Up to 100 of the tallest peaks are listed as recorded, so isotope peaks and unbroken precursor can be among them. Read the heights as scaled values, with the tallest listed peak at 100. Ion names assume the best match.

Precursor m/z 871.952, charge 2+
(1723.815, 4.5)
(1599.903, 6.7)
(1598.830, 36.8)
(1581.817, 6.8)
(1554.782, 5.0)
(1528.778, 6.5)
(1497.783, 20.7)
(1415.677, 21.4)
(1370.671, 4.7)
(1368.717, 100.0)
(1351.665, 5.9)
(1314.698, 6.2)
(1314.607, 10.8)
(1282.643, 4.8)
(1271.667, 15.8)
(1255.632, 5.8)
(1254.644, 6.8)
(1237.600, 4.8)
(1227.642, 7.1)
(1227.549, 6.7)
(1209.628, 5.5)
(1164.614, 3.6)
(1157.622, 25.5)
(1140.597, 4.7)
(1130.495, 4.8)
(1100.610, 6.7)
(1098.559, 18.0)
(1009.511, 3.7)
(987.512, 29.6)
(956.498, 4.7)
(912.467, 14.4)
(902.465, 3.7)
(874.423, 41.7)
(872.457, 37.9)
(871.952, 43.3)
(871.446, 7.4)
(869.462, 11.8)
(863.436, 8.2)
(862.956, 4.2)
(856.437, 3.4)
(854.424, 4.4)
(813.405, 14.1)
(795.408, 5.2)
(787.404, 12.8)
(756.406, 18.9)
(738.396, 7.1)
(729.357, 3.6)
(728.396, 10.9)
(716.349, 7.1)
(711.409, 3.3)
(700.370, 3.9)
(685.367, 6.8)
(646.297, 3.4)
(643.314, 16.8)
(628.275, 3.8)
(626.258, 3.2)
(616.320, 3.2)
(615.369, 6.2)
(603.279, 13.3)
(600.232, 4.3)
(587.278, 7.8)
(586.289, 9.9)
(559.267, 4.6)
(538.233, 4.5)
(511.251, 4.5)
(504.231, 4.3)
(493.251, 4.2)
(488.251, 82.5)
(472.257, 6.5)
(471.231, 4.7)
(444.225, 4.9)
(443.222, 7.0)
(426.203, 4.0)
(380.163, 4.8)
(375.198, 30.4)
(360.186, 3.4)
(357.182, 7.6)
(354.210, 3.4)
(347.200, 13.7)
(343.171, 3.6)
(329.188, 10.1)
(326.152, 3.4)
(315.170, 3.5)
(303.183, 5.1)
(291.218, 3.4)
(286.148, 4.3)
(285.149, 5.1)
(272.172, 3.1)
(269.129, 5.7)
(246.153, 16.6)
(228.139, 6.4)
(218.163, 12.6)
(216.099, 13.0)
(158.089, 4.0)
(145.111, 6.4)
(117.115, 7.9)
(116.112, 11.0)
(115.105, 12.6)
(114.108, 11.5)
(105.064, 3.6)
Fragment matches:
* 488.251 = y5
* 603.279 = y6
* 787.404 = y8
* 874.423 = y9
* 987.512 = y10
* 1100.610 = y11
* 1157.622 = y12
* 1271.667 = y13
* 1368.717 = y14
* 1497.783 = y15
* 246.153 = b1
* 375.198 = b2
* 472.257 = b3
* 586.289 = b4
* 643.314 = b5
* 756.406 = b6
* 956.498 = b8
* 158.089 = y1-NH3
* 343.171 = y3-NH3
* 471.231 = y5-NH3
* 856.437 = y9-H2O
* 1140.597 = y12-NH3
* 1254.644 = y13-NH3
* 1351.665 = y14-NH3
* 357.182 = b2-H2O
* 738.396 = b6-H2O
* 218.163 = a1
* 347.200 = a2
* 862.956 = parent-H2O^2
* 863.436 = parent-NH3^2
* 871.952 = parent^2
* 114.108 = reporter
* 115.105 = reporter
* 116.112 = reporter
* 117.115 = reporter
* 872.457 = parent^2+i
Rank 1: (itraq4)-TEPNGLISALDGAQGR
Reliability: 0.98
Calculated mass: 1741.9081 Da
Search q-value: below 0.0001
Order not fixed by the main ion series: A9-L10, G12-R16

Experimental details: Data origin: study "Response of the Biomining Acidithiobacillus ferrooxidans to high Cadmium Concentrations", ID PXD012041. This one is from Acidithiobacillus ferrooxidans ATCC 53993. Sample conditions: strain: ATCC 53993; material: cells; itraq mix: control (114), adapted to 100 mM CdSO4 (115), 60 min shock in 75 mM CdSO4 (116). The proteins were cleaved with trypsin. Acquisition instrument: TripleTOF 5600.